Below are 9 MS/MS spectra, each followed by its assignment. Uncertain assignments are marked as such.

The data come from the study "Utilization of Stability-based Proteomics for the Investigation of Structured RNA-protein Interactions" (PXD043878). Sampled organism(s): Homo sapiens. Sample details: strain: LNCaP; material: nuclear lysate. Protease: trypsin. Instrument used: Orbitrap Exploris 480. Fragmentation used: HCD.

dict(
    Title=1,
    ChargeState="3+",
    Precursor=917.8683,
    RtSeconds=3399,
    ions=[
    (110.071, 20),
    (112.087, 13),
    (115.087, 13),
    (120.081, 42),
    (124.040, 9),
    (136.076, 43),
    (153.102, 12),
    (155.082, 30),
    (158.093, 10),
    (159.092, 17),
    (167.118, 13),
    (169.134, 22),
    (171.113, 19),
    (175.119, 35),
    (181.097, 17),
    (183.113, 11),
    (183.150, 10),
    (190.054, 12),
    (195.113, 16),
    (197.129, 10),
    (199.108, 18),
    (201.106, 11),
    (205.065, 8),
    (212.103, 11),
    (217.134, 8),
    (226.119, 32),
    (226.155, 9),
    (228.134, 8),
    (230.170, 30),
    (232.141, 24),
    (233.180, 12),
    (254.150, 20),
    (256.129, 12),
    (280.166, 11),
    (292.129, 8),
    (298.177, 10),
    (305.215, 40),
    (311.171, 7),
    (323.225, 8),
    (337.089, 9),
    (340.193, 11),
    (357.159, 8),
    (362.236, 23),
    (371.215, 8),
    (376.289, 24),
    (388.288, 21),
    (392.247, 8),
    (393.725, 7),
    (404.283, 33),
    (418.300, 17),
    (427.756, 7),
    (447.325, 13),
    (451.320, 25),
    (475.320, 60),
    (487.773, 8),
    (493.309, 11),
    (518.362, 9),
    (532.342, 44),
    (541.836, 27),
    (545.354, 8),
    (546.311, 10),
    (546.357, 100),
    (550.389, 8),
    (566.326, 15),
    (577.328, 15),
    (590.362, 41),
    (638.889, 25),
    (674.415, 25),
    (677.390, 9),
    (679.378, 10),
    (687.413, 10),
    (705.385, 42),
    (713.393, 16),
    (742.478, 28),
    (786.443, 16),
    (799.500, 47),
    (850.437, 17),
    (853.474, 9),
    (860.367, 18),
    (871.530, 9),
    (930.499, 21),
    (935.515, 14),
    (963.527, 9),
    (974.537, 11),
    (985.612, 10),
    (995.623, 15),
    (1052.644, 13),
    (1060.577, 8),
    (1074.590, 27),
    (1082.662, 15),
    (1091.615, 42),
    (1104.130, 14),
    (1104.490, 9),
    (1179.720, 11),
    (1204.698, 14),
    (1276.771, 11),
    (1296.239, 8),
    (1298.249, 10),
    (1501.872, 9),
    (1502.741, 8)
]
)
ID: (tmtpro)-VAAPVGPVGPTPTVLPMGAPVPR(me)PR 35%
Observed mass: 2750.583 Da
Peak labels:
546.357,b3+
475.320,b2+
799.500,b6+
1091.615,y10+
305.215,cleaved tag
175.119,y1+
404.283,b1+
226.119,internal-GAP
742.478,b5+
1074.590,y10-NH3+
376.289,a1+
254.150,internal-PVG
995.623,b8+
1204.698,y11+
447.325,a2+
112.087,Imm-R-NH3
1052.644,b9+
256.129,internal-GPT
280.166,internal-PTV-H2O
158.093,y1-NH3+
298.177,internal-PTV
546.311,y10++
518.362,a3+
1501.872,y14+
357.159,internal-PMGA
311.171,internal-GPVG

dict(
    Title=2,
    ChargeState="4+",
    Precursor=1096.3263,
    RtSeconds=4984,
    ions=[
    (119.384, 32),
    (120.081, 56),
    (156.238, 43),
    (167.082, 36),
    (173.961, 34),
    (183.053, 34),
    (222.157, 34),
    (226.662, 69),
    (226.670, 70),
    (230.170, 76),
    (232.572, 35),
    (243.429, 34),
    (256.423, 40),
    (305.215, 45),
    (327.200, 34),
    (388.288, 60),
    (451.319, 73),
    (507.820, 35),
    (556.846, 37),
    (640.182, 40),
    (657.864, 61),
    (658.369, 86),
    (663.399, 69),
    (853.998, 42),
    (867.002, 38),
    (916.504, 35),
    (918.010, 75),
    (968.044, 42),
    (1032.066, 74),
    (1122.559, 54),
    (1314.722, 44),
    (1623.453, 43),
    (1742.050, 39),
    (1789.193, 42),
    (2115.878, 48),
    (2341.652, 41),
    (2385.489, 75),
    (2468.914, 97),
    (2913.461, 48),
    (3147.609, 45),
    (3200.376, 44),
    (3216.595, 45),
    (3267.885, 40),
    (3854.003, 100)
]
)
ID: (tmtpro)-LVLNRNPVNYFAEVEQIAFDPSNMPPGIEASPDK(tmtpro) with an M+2 precursor 50%; or (tmtpro)-LVLNRNPVNYFAEVEQIAFDPSN(deam)MPPGIEASPDK(tmtpro) with an M+1 precursor 5%
Observed mass: 4381.276 Da (M+2 peak)
Peak labels, assuming the first:
658.369,y10++ iso1
918.010,b13++
1032.066,b15++
451.319,y1+
663.399,y3+
657.864,y10++
120.081,Imm-F
305.215,cleaved tag
1314.722,y10+
507.820,b6++
327.200,internal-VLN

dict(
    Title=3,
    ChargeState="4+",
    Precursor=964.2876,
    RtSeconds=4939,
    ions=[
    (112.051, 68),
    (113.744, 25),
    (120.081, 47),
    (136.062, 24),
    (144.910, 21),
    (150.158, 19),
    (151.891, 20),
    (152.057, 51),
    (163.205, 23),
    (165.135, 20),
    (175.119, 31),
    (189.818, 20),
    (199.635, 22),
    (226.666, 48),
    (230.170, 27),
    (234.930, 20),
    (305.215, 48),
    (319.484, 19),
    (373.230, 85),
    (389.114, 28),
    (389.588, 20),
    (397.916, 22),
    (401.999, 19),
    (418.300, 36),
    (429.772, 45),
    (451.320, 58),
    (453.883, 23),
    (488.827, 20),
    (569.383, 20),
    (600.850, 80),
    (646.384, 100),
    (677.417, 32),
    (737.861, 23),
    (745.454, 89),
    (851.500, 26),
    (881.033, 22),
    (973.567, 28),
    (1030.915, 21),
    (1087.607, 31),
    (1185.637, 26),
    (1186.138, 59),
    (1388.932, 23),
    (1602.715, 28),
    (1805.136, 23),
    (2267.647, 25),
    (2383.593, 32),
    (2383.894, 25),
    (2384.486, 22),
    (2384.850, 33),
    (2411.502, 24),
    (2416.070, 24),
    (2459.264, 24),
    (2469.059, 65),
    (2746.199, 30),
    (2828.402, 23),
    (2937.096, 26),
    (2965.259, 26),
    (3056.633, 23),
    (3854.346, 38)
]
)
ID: (tmtpro)-INNVIDNLIVAPGTFEVQIEEVRQVGSYK(tmtpro) with an M+1 precursor 85%
Mods: a TMTpro tag on the N-terminus and a TMTpro tag on K29 | Matched intensity: 26% | Backbone bonds with an ion: 7 of 28 | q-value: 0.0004 | Protein's organism: Homo sapiens | Observed mass: 3853.121 Da (M+1 peak)
Peak labels:
646.384,b3+
745.454,b4+
1186.138,y18++ iso1
451.320,y1+
305.215,cleaved tag
120.081,Imm-F
418.300,b1+
1087.607,b7+
973.567,b6+
1185.637,y18++

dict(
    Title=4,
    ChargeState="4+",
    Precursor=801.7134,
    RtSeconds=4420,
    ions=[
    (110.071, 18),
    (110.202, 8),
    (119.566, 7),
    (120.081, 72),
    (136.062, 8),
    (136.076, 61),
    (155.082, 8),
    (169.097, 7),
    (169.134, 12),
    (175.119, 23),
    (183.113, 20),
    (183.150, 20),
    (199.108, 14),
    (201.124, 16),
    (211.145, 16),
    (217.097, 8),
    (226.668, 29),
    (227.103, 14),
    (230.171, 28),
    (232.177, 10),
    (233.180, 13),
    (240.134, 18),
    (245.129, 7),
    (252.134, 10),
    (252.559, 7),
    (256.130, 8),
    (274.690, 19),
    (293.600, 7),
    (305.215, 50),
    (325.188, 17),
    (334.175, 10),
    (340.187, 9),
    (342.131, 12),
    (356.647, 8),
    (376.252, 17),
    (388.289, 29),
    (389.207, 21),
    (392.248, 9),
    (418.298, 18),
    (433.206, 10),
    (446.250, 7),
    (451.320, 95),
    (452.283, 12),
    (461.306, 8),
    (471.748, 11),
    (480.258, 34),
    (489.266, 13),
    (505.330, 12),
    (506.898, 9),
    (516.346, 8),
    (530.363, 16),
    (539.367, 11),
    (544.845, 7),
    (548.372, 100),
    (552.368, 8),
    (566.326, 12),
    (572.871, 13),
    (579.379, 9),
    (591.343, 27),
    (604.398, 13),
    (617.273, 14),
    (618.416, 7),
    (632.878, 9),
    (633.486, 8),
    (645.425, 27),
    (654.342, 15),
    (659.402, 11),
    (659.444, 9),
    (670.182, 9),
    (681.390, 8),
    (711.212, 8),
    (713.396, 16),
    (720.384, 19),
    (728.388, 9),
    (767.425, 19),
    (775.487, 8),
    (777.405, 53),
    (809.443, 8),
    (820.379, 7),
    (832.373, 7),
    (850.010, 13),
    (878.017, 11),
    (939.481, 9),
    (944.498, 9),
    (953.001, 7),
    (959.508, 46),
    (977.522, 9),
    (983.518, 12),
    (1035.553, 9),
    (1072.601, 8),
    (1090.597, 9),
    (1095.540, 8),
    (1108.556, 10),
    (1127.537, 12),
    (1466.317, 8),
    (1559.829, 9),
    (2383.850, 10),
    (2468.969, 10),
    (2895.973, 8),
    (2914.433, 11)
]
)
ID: (tmtpro)-ATNEGLSLMLIGPEDVINFK(tmtpro)K(tmtpro) with an M+2 precursor 90%
Mods: a TMTpro tag on the N-terminus, a TMTpro tag on K20 and a TMTpro tag on K21 | Matched intensity: 27% | Backbone bonds with an ion: 9 of 20 | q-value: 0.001 | Protein's organism: Homo sapiens | Observed mass: 3202.824 Da (M+2 peak)
Peak labels:
451.320,y1+
120.081,Imm-F
777.405,b5+
305.215,cleaved tag
959.508,b7-H2O+
591.343,b3+
720.384,b4+
376.252,b1+
572.871,y4++
342.131,internal-PED
878.017,y10++
977.522,b7+
1090.597,b8+
1072.601,b8-H2O+

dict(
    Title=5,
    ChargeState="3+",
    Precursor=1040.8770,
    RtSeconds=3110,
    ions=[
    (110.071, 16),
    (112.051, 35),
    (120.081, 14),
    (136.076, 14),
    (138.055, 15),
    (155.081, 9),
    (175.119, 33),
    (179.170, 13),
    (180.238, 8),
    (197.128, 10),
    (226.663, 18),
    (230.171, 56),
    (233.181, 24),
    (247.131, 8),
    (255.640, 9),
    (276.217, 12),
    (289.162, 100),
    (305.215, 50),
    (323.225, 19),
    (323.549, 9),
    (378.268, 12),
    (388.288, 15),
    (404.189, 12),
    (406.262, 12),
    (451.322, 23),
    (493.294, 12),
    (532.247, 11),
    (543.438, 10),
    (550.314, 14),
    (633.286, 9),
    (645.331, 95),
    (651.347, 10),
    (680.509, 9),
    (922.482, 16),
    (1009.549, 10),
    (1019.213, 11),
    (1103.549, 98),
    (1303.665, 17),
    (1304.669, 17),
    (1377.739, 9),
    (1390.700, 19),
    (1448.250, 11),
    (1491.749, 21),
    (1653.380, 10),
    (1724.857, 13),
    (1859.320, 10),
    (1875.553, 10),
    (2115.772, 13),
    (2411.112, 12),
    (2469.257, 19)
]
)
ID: (tmtpro)-TSGPESSM(ox)K(tmtpro)VTSSIPVFDLQDGGR with an M+1 precursor 99%
Mods: a TMTpro tag on the N-terminus, oxidation on M8 and a TMTpro tag on K9 | Matched intensity: 55% | Backbone bonds with an ion: 12 of 23 | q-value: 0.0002 | Protein's organism: Homo sapiens | Observed mass: 3119.609 Da (M+1 peak)
Peak labels:
289.162,y3+
1103.549,y10+
645.331,y6+
305.215,cleaved tag
175.119,y1+
1491.749,y14+
1390.700,y13+
1304.669,y12+ iso1
1303.665,y12+
120.081,Imm-F
550.314,b3+
406.262,b1+
378.268,a1+
493.294,b2+
404.189,y4+
1019.213,precursor-CH4SO+++
532.247,y5+
197.128,internal-PV
155.081,internal-GP

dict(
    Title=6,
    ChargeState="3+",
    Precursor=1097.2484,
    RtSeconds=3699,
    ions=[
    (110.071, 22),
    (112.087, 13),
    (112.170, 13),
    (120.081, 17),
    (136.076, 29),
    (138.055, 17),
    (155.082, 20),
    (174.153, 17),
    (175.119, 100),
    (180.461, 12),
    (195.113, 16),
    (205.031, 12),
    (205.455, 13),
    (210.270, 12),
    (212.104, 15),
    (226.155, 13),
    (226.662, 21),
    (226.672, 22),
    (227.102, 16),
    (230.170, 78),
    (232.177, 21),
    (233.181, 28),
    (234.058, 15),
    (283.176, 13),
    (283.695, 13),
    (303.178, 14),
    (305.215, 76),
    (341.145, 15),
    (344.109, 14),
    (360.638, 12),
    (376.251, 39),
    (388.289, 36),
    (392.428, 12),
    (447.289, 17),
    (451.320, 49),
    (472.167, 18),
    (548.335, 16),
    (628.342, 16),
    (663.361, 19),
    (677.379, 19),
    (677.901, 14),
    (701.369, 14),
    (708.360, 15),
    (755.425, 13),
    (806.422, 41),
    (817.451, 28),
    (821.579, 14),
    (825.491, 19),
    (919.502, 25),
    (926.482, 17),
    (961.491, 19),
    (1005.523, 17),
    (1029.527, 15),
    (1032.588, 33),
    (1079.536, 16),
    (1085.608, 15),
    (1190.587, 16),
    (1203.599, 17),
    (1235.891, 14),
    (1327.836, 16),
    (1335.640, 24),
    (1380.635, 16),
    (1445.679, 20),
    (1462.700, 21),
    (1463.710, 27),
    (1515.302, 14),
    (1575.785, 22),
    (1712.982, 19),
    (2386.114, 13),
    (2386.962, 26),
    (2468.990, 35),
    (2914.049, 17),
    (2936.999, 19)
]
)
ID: (tmtpro)-AATEELLANK(tmtpro)IQM(ox)SSMESQNSLLR with an M+1 precursor 50%; or (tmtpro)-AATEELLANK(tmtpro)IQMSSM(ox)ESQNSLLR with an M+1 precursor 35%
Protein's organism: Homo sapiens | Observed mass: 3288.723 Da (M+1 peak)
Peak labels, assuming the first:
175.119,y1+
305.215,cleaved tag
806.422,b5+
376.251,b1+
1032.588,b7+
817.451,y7+
1463.710,y13-CH4SO+ iso1
919.502,b6+
1575.785,y14-CH4SO+
1462.700,y13-CH4SO+
677.379,b4+
825.491,b10++
447.289,b2+
548.335,b3+
1380.635,y12-H2O+
1085.608,b8-H2O+
112.087,Imm-R-NH3

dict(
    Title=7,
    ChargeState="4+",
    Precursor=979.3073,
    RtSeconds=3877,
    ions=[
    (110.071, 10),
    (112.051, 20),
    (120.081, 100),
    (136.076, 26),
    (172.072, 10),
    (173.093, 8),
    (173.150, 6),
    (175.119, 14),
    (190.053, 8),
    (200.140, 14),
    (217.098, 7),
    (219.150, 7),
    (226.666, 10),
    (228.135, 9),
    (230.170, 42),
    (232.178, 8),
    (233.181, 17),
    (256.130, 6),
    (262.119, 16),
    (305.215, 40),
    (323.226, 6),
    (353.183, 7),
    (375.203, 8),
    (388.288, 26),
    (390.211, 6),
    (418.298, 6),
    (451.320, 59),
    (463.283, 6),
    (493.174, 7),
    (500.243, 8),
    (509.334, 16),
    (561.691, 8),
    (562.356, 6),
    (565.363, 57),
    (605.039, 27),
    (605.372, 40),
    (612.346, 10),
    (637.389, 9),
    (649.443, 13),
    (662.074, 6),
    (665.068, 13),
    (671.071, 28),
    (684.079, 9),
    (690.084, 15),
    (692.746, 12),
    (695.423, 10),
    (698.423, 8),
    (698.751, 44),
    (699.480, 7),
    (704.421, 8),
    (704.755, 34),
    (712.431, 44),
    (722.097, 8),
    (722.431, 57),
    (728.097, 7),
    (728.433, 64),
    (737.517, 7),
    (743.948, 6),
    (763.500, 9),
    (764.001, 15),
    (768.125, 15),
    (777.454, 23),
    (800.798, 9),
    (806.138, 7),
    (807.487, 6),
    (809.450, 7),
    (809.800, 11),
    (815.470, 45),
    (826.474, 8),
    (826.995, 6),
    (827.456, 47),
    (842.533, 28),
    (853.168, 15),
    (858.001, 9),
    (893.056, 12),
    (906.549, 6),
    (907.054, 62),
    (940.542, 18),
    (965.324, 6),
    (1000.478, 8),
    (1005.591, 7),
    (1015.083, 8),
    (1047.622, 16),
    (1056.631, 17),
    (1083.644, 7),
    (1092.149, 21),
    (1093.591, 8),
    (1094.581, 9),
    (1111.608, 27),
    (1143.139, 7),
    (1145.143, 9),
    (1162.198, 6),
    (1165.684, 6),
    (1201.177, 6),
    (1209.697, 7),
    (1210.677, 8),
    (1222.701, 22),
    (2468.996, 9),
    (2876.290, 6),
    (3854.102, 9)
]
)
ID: (tmtpro)-K(tmtpro)QK(tmtpro)VEGTEPTTAFNLFVGNLN(deam)FNK(tmtpro) 95%
Mods: a TMTpro tag on the N-terminus, a TMTpro tag on K1, a TMTpro tag on K3, deamidation on N21 and a TMTpro tag on K24 | Matched intensity: 60% | Backbone bonds with an ion: 19 of 23 | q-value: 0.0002 | Protein's organism: Homo sapiens | Observed mass: 3913.200 Da
Peak labels:
120.081,Imm-F
728.433,b12+++
907.054,b8++
451.320,y1+
565.363,y2+
827.456,y4+
815.470,b14+++
712.431,y3+
605.372,b8+++ iso1
305.215,cleaved tag
704.755,b11+++
842.533,b7++
671.071,b10+++
605.039,b8+++
1111.608,y7+
777.454,b13+++
1222.701,b14++
1092.149,b12++
940.542,y5+
1056.631,b11++
509.334,b5+++
1047.622,b11-H2O++
262.119,internal-FN
764.001,b5++ iso1
853.168,b15+++
200.140,internal-NL-CO
649.443,b3++
172.072,internal-GN
228.135,internal-NL
1094.581,y7-NH3+
637.389,b9+++
763.500,b5++
1210.677,y8+
375.203,internal-FNL
173.093,internal-TA
737.517,b1+
809.450,y4-H2O+
1165.684,b13++

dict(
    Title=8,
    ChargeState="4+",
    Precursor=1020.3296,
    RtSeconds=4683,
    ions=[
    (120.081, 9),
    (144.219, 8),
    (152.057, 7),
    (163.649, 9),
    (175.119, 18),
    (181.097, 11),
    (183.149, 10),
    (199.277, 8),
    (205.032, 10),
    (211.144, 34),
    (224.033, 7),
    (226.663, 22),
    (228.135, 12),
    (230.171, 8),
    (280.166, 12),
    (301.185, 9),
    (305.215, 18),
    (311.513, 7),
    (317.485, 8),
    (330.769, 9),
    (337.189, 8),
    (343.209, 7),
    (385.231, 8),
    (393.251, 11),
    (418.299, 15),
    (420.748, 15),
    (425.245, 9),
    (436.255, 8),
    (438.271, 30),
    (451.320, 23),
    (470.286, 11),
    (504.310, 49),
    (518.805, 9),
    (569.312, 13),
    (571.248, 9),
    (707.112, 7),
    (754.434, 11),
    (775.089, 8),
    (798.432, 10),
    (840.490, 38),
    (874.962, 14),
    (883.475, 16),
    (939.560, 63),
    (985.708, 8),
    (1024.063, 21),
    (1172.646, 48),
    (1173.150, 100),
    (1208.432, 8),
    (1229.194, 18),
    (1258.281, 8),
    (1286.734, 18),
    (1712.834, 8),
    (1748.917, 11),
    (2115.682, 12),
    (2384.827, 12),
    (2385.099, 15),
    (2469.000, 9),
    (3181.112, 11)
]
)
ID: (tmtpro)-AGAPPAAVPIINMILPTVPALPGPGPGPGRAPPGGLTQPR with an M+1 precursor 55%
Observed mass: 4077.289 Da (M+1 peak)
Peak labels:
1173.150,y25++ iso1
939.560,b8+
504.310,b3+
1172.646,y25++
840.490,b7+
438.271,internal-PIIN
1024.063,y22++
305.215,cleaved tag
175.119,y1+
1229.194,y26++
883.475,y19++
874.962,y19-NH3++
569.312,internal-PIINM
228.135,internal-GGL
1748.917,y19-NH3+
337.189,internal-APPA
436.255,internal-PPAAV

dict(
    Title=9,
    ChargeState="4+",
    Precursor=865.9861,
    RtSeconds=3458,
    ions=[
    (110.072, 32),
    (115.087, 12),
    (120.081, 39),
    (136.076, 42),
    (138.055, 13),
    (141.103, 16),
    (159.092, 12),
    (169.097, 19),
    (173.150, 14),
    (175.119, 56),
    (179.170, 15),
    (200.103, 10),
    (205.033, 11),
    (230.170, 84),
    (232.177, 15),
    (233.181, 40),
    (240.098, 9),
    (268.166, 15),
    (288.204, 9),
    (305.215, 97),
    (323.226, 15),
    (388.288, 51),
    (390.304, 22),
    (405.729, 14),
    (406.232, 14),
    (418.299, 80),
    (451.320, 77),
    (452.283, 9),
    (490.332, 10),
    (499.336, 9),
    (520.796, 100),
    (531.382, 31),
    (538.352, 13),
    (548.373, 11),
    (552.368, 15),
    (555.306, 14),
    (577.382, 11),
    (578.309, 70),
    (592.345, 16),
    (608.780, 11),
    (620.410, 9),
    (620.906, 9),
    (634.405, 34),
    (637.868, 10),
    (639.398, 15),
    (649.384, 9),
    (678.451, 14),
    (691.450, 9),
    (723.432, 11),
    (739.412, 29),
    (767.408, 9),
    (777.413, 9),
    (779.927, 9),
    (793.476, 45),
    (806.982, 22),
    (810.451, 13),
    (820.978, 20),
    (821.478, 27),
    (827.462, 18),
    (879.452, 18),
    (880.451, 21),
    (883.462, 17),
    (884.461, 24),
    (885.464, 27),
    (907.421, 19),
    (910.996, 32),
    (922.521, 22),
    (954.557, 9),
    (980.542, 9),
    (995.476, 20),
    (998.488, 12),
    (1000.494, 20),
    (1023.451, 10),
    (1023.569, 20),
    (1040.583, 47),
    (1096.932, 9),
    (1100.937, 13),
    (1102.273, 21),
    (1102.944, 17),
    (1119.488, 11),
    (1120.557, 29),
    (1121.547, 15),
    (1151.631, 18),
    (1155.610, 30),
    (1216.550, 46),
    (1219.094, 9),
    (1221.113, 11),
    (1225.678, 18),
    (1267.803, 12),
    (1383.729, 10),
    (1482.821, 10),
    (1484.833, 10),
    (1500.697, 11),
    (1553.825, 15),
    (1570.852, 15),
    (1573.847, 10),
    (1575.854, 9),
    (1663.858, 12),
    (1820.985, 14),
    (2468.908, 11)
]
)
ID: (tmtpro)-LLFDETQGK(tmtpro)PAVAVIDN(deam)GRGMTSK(tmtpro) 99%
Mods: a TMTpro tag on the N-terminus, a TMTpro tag on K9, deamidation on N17 and a TMTpro tag on K24 | Matched intensity: 42% | Backbone bonds with an ion: 16 of 23 | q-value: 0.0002 | Protein's organism: Homo sapiens | Observed mass: 3459.915 Da
Peak labels:
520.796,y7++
305.215,cleaved tag
418.299,b1+
451.320,y1+
578.309,y8++
1040.583,y7+
793.476,b4+
120.081,Imm-F
910.996,y15++
531.382,b2+
1155.610,y8+
821.478,b9++ iso1
922.521,b5+
390.304,a1+
820.978,b9++
1023.569,b6+
827.462,y5+
1151.631,b7+
1553.825,y12+
639.398,y3+
268.166,internal-PAV
1820.985,y15+
678.451,b3+
538.352,y2+
1383.729,y10+
777.413,y12++
954.557,b12++